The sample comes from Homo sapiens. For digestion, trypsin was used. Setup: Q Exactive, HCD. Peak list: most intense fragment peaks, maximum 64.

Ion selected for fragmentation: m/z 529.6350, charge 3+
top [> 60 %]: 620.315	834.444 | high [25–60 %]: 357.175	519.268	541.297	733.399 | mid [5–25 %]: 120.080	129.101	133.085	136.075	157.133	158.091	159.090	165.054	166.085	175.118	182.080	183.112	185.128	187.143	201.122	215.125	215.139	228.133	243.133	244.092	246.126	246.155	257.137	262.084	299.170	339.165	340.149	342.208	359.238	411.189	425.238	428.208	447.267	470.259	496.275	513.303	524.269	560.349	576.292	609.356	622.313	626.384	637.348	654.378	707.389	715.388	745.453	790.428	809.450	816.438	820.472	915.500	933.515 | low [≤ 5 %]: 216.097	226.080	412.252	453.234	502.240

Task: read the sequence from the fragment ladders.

A precursor at m/z 529.6350 with charge 3+ means a neutral mass of 1585.883 Da.

Beginning at water plus a proton (19.018), read the y ions from the C-terminus:
y1 175.118: +156.100 = R
y2 246.155: +71.037 = A
y3 359.238: +113.083 = L/I
y4 519.268: +160.030 = C(+57.02)
y5 620.315: +101.047 = T
y6 733.399: +113.084 = L/I
y7 834.444: +101.045 = T
y8 933.515: +99.071 = V
How far from the last y ion to MH+? 653.38 = a gap of unknown composition

b ladder as read from the N-terminus, with a proton (1.007) as the base:
b2 185.128: +184.121 = tentatively A + L/I, order unknown
b4 412.252: +227.124 = tentatively A + R, or L/I + N, or Q + V, order unknown
b5 541.297: +129.045 = E
b6 654.378: +113.081 = L/I

These steps get as far as {184.121}{227.124}ELVTLTC[+57.0215]LAR, leaving the gaps open. L stands for leucine or isoleucine, which have the same mass.

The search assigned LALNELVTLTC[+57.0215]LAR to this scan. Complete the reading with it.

LA weighs 184.121, for the gap of 184.121.
LN weighs 227.127, for the gap of 227.124.
Calculated mass 1585.886 Da; observed 1585.883 Da.

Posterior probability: 99%
What each peak is: 157.133: a(2) | 158.091: y(1)-NH3 | 175.118: y(1) | 183.112: int. VT-H2O | 185.128: b(2) | 187.143: int. TL-CO | 201.122: int. VT | 215.139: int. TL | 216.097: int. NE-CO | 226.080: int. NE-H2O | 228.133: int. LN | 243.133: int. EL | 244.092: int. NE | 246.155: y(2) | 262.084: int. TC[+57.0215] | 299.170: int. ALN | 339.165: int. LNE-H2O | 342.208: y(3)-NH3 | 357.175: int. LNE | 359.238: y(3) | 412.252: b(4) | 428.208: int. ALNE | 470.259: int. LNEL | 502.240: y(4)-NH3 | 513.303: a(5) | 519.268: y(4) | 524.269: b(5)-NH3 | 541.297: b(5) | 620.315: y(5) | 626.384: a(6) | 637.348: b(6)-NH3 | 654.378: b(6) | 715.388: y(6)-H2O | 733.399: y(6) | 816.438: y(7)-H2O | 834.444: y(7) | 915.500: y(8)-H2O | 933.515: y(8)